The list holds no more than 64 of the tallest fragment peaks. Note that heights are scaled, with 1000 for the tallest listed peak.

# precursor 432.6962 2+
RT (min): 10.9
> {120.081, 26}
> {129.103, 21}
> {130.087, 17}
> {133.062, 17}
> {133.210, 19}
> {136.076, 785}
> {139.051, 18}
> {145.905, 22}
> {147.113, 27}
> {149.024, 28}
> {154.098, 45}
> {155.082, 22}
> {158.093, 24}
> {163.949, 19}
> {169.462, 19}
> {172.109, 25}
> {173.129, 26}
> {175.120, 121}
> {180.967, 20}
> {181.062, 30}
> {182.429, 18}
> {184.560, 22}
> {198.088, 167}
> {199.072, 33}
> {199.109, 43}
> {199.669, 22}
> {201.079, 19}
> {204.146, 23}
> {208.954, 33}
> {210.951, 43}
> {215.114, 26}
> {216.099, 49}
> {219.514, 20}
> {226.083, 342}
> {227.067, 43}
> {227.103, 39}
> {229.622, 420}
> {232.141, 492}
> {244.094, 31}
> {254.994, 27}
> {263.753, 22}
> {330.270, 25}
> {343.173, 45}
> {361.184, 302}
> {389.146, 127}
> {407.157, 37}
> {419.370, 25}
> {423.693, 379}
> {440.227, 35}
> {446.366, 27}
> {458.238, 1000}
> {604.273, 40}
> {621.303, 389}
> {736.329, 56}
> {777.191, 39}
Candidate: QDYPEGR [0.99]
Chemical formula: C36H53N11O14
Error: +0.6 ppm
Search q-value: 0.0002
Protein: Lactoylglutathione lyase (THSYN_16780, A0A2K8UA33)
Position in protein: 32-38
Taxon: Candidatus Thiodictyon
Stretches of unproven order: none
Annotation: 458.24 [y4], 136.08 [imm(Y)], 232.14 [y2], 229.62 [y4^2+], 621.30 [y5], 423.69 [parent-H2O^2+], 226.08 [b2-H2O], 361.18 [y3], 389.15 [b3-H2O], 175.12 [y1], 736.33 [y6], 216.10 [a2], 343.17 [y3-H2O], 227.07 [b2-NH3], 199.11 [internal PE-CO], 604.27 [y5-NH3], 227.10 [internal PE], 407.16 [b3], 440.23 [y4-H2O], 244.09 [b2], 215.11 [y2-NH3], 158.09 [y1-NH3]

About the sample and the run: Taxonomy: Candidatus Thiodictyon syntrophicum str. Cad16. Experimental condition: strain: Cad16T; genome: GCA_002813775.1; material: cells from in situ dialysis bag culture; medium: autotrophic Pfennig's medium II; setting: Lake Cadagno chemocline, in situ. For digestion, trypsin was used. Acquired on Q Exactive with HCD.